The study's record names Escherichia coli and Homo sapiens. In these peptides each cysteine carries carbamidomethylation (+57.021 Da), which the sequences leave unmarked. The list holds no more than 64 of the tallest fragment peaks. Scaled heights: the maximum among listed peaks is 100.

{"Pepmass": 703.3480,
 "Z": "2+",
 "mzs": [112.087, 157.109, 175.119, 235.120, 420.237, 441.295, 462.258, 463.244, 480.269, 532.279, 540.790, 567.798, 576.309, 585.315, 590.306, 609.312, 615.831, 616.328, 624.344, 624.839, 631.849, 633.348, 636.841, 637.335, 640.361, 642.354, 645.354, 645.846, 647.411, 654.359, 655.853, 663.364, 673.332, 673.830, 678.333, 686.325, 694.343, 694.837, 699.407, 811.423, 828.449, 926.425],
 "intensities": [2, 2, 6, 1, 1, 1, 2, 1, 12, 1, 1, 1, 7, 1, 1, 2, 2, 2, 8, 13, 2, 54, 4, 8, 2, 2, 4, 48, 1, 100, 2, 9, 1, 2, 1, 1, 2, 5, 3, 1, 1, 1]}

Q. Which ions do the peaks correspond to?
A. imm R-NH3 = 112.087, y1-H2O = 157.109, y1 = 175.119, internal-PH = 235.120, y4-H2O = 462.258, y4-NH3 = 463.244, y4 = 480.269, y10-H3PO4(2+) = 576.309, y5 = 609.312, precursor-H3PO4(2+) = 654.359, y6-H3PO4 = 678.333, precursor-H2O(2+) = 694.343, precursor-NH3(2+) = 694.837, b6-H3PO4 = 699.407, b7-H3PO4 = 828.449, b7 = 926.425

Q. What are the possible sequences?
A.
1) RIGRFS(ph)EPHAR: 99%